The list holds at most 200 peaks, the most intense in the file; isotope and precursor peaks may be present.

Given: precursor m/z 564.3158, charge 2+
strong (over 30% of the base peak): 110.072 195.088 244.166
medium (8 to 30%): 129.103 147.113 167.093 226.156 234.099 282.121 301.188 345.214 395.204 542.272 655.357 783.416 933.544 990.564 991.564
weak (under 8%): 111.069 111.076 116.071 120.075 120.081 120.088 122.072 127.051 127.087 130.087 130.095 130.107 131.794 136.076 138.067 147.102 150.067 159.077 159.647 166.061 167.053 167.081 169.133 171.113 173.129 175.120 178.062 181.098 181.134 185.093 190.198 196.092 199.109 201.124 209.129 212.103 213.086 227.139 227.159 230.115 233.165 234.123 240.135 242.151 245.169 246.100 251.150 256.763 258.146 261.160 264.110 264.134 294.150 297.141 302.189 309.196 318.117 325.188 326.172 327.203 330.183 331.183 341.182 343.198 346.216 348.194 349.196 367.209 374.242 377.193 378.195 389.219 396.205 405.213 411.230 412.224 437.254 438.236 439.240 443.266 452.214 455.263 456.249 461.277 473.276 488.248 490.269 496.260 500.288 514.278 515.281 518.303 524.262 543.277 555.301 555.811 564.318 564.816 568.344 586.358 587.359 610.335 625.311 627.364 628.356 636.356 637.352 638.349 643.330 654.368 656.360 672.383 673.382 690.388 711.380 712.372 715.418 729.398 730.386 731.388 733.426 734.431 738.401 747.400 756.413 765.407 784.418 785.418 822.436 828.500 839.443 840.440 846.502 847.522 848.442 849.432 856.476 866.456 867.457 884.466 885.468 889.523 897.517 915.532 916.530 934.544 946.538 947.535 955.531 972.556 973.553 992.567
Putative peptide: HGSLFLQTPK
Confidence: firm, 99%
PTMs: none | Formula: C52H82N14O14 | Theoretical neutral mass: 1126.6135 Da | Explained intensity: 83% | Cleavages seen: 9 of 9 | Species: Homo sapiens | Precursor neutral mass: 1126.617 Da | Residues whose order the peaks leave open: none
Peak assignments:
* 147.113 = y1
* 244.166 = y2
* 345.214 = y3
* 473.276 = y4
* 586.358 = y5
* 733.426 = y6
* 846.502 = y7
* 933.544 = y8
* 990.564 = y9
* 195.088 = b2
* 282.121 = b3
* 395.204 = b4
* 542.272 = b5
* 655.357 = b6
* 783.416 = b7
* 884.466 = b8
* 129.103 = y1-18
* 130.087 = y1-17
* 226.156 = y2-18
* 227.139 = y2-17
* 327.203 = y3-18
* 455.263 = y4-18
* 456.249 = y4-17
* 568.344 = y5-18
* 715.418 = y6-18
* 828.500 = y7-18
* 915.532 = y8-18
* 972.556 = y9-18
* 264.110 = b3-18
* 377.193 = b4-18
* 524.262 = b5-18
* 637.352 = b6-18
* 765.407 = b7-18
* 866.456 = b8-18
* 167.093 = a2
* 367.209 = a4
* 514.278 = a5
* 627.364 = a6
* 564.318 = precursor(2+)
* 171.113 = TP-28 internal
* 173.129 = SL-28 internal
* 181.098 = TP-18 internal
* 199.109 = TP internal
* 201.124 = SL internal
* 212.103 = QT-18 internal
* 230.115 = QT internal
* 233.165 = LF-28 internal
* 240.135 = GSL-18 internal
* 242.151 = LQ internal
* 258.146 = GSL internal
* 261.160 = LF internal
* 325.188 = LQT-18 internal
* 330.183 = SLF-18 internal
* 343.198 = LQT internal
* 348.194 = SLF internal
* 374.242 = LFL internal
* 389.219 = FLQ internal
* 405.213 = GSLF internal
* 461.277 = SLFL internal
* 490.269 = FLQT internal
* 110.072 = Imm-H
* 120.081 = Imm-F
* 111.076 = Imm-H 13C
* 130.107 = y1-18 13C
* 196.092 = b2 13C
* 227.159 = y2-18 13C
* 245.169 = y2 13C
* 346.216 = y3 13C
* 349.196 = SLF internal 13C
* 378.195 = b4-18 13C
* 396.205 = b4 13C
* 515.281 = a5 13C
* 543.277 = b5 13C
* 564.816 = precursor(2+) 13C
* 587.359 = y5 13C
* 656.360 = b6 13C
* 734.431 = y6 13C
* 784.418 = b7 13C
* 785.418 = b7 13C2
* 867.457 = b8-18 13C
* 885.468 = b8 13C
* 916.530 = y8-18 13C
* 934.544 = y8 13C
* 973.553 = y9-18 13C
* 991.564 = y9 13C
* 992.567 = y9 13C2

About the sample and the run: Sample species: Homo sapiens. Spectra were acquired by HCD fragmentation.